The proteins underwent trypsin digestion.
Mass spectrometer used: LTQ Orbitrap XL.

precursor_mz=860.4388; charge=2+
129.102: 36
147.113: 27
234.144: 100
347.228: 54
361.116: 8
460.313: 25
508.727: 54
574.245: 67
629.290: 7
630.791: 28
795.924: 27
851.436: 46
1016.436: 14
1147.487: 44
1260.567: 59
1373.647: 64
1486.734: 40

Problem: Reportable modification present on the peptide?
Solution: None to report.

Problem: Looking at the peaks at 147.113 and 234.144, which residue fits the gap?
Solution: The gap comes to 87.031. The residue that fits is serine (S), residue mass 87.032.

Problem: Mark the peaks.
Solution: 147.113 y1, 234.144 y2, 347.228 y3, 460.313 y4, 795.924 y13^2, 629.290 b5, 1016.436 b8, 508.727 b8^2, 1147.487 b9, 574.245 b9^2, 1260.567 b10, 630.791 b10^2, 1373.647 b11, 1486.734 b12, 129.102 y1-18, 851.436 p-18^2

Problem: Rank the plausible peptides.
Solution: EIRDDQQMMLLLSK - 99%

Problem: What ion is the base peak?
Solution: The ion observed at m/z 234.144 is y2. It represents the last 2 residues (SK), charge 1+.

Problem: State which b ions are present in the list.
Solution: b5, b8, b9, b10, b11 and b12.

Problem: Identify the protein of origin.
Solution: DNA-binding transcriptional dual regulator (fnrA, Q88F34), residues 145 to 158.